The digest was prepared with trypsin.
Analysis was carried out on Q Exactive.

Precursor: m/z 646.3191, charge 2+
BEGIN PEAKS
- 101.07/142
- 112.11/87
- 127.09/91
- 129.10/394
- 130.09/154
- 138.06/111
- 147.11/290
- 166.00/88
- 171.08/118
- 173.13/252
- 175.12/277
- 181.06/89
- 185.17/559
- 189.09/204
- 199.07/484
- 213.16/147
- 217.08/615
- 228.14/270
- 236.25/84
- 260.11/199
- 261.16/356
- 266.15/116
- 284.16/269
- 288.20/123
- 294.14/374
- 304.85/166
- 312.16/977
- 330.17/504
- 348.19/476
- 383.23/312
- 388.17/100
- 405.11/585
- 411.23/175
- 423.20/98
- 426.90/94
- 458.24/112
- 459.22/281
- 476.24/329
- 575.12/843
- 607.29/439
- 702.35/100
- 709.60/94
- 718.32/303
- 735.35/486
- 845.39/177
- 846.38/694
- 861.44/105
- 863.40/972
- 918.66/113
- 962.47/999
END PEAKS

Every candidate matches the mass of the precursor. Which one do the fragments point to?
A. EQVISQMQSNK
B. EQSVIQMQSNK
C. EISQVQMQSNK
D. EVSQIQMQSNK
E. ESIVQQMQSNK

It is E, ESIVQQMQSNK.

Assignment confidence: high
Fragment annotation: 101.07 is immonium Q, 129.10 is y1-18, 130.09 is y1-17, 147.11 is y1, 185.17 is internal IV-28, 189.09 is a2, 199.07 is b2-18, 213.16 is internal IV, 217.08 is b2, 228.14 is internal VQ, 260.11 is internal QM, 261.16 is y2, 312.16 is b3-18, 330.17 is b3, 348.19 is y3, 411.23 is b4-18, 423.20 is y7-18^2, 458.24 is y4-18, 459.22 is y4-17, 476.24 is y4, 607.29 is y5, 718.32 is y6-17, 735.35 is y6, 845.39 is y7-18, 846.38 is y7-17, 863.40 is y7, 962.47 is y8